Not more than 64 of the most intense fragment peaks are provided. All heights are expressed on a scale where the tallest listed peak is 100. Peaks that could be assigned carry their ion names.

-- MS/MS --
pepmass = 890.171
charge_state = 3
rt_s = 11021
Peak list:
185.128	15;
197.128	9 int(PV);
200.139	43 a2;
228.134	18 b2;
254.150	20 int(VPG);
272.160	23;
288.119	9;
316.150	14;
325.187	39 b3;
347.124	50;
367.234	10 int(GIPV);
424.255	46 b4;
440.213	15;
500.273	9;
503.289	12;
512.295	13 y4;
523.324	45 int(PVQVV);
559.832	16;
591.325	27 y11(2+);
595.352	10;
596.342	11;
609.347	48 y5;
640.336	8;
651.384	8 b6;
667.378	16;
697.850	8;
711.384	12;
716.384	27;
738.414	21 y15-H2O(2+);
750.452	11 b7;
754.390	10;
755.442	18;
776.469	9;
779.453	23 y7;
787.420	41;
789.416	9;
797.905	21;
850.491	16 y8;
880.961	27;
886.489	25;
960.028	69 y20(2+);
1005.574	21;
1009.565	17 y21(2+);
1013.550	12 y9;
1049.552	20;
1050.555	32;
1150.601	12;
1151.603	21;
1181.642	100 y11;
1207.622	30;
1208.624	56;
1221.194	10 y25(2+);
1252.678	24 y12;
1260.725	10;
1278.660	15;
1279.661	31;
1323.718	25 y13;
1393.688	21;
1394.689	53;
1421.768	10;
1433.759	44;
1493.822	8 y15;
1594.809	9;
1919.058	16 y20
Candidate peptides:
- NIPVQVVPGVTAGIAAPAYAGIPVTHR | firm, 98%
Chemical formula: C122H198N34O33; Calculated mass: 2667.4861 Da; Bonds covered: 14 of 26; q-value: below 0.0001; Observed mass: 2667.491 Da; Order not fixed by the main ion series: N1-I2, Q5-V6, P8-A12, G13-I14, P17-A18, G21-I22, V24-R27
Further peaks fit a co-eluting peptide: ALSIDAGTYVAGFSHLR (2+, m/z 889.47): b2 185.128, b3 272.160, b5 500.273, y6 716.384, y7 787.420, y8 886.489, y9 1049.552, y10 1150.601, y11 1207.622, y12 1278.660, y13 1393.688

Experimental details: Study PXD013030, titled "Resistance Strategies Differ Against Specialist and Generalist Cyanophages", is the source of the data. Conditions of this sample: organism: Synechococcus; treatment: cyanophage infection. Proteolysis: trypsin. Measured on Q Exactive (HCD).